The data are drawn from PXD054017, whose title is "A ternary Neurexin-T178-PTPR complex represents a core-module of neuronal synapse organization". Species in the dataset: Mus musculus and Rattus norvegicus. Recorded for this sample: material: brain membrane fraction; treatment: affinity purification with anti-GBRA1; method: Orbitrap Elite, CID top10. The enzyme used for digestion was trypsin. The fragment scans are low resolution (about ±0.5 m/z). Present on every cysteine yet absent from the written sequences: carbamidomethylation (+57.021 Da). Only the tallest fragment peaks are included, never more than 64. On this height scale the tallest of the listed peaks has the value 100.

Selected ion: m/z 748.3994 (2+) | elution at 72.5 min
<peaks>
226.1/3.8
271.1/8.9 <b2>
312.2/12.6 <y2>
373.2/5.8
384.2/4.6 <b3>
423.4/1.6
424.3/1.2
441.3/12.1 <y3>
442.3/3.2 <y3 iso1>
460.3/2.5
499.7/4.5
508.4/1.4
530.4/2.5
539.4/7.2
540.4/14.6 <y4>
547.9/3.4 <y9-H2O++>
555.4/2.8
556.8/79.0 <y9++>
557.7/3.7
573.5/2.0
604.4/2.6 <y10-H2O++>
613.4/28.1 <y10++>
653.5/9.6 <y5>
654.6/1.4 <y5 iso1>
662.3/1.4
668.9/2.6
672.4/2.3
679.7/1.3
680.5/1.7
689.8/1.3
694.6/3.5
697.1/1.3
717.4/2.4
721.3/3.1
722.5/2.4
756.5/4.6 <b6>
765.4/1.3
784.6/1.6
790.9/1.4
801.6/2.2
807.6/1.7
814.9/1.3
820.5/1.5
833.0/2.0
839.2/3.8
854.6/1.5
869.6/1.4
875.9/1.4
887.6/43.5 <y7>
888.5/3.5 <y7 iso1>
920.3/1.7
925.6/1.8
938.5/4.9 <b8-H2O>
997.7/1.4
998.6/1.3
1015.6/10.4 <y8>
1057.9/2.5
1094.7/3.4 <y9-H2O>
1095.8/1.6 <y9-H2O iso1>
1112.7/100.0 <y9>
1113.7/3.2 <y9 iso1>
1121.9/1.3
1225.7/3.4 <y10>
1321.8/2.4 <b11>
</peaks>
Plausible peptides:
* (fo)-IELPQFSIVEHR (90%)
Matched intensity: 79%; Neutral mass: 1494.784 Da; Stretches of unproven order: I1-E2